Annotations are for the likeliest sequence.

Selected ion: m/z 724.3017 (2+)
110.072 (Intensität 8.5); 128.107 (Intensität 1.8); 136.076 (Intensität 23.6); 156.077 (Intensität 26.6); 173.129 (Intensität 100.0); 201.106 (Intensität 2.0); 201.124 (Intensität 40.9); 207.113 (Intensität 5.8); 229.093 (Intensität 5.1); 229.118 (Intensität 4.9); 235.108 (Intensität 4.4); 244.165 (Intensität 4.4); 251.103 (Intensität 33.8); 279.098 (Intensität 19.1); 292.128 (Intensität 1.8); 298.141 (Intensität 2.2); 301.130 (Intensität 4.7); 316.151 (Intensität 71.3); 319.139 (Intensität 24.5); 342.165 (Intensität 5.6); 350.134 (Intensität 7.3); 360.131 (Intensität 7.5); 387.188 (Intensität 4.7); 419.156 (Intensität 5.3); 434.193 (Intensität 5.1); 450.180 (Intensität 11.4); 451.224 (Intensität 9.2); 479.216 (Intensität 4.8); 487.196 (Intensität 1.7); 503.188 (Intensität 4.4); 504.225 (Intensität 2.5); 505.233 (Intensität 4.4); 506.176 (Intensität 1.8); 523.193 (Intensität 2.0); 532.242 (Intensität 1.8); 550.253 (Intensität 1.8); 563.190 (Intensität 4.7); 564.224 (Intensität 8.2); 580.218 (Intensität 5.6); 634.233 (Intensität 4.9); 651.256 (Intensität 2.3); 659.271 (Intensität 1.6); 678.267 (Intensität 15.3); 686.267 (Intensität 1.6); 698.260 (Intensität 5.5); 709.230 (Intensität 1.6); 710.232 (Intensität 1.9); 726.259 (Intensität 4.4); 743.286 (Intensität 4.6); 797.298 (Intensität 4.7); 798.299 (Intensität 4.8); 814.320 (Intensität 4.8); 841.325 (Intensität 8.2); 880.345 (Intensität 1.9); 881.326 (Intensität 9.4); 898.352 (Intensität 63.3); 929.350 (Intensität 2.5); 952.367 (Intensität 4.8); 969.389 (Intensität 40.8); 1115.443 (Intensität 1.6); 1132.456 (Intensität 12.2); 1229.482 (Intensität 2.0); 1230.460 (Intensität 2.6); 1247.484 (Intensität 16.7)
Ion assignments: y1 = 156.077; y2 = 319.139; y3 = 450.180; y4 = 564.224; y5 = 678.267; y6 = 841.325; y7 = 898.352; y8 = 969.389; y9 = 1132.456; y10 = 1247.484; b2 = 201.124; b3 = 316.151; b4 = 479.216; b5 = 550.253; y2-H2O = 301.130; y7-NH3 = 881.326; y8-NH3 = 952.367; y10-H2O = 1229.482; y10-NH3 = 1230.460; b3-H2O = 298.141; b5-H2O = 532.242; a2 = 173.129; internal-YA-CO = 207.113; internal-NN = 229.093; internal-LD = 229.118; internal-YA = 235.108; internal-DY-CO = 251.103; internal-DY = 279.098; internal-YAG = 292.128; internal-DYA = 350.134; internal-NNM = 360.131; immonium H = 110.072; immonium Y = 136.076
Likeliest peptide: SLDYAGYNNMYH [0.99]
Mods: none
Calculated mass: 1446.5874 Da
Precursor mass error: +1.0 ppm
Intensity explained: 84%
Source protein: Noelin (OLFM1, Q99784)
Residues: 335-346
Species: Homo sapiens
Neutral mass: 1446.589 Da

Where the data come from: In terms of species, the sample is from Homo sapiens. Precursor fragmentation: HCD.